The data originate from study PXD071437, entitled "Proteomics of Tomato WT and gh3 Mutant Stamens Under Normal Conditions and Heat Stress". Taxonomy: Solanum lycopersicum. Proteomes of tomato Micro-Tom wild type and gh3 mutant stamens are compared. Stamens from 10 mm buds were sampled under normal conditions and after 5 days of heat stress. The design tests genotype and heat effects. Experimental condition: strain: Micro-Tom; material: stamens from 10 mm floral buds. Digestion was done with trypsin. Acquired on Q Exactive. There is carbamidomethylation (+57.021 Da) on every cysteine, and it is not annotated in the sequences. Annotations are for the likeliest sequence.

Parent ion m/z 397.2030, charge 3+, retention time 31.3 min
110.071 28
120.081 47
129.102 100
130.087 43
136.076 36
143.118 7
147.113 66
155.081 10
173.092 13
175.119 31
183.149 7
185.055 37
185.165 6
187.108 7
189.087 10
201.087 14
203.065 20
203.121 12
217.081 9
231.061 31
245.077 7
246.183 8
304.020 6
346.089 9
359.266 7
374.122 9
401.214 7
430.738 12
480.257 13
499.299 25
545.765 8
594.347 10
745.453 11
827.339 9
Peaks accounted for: {"y1": 147.113, "y2": 246.183, "y3": 359.266, "y6": 745.453, "y7(2+)": 430.738, "y9(2+)": 545.765, "y1-H2O": 129.102, "y1-NH3": 130.087, "a2": 187.108, "internal-DDD": 346.089, "internal-DEE": 374.122}
Best match: VDDDEEKLVK (very high, 99%)
Molecular formula: C50H84N12O21 | Cleavages seen: 6 of 9 | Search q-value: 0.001 | Protein match: Fe2OG dioxygenase domain-containing protein (LOC101249699, A0A3Q7JJW7) | Precursor neutral mass: 1188.587 Da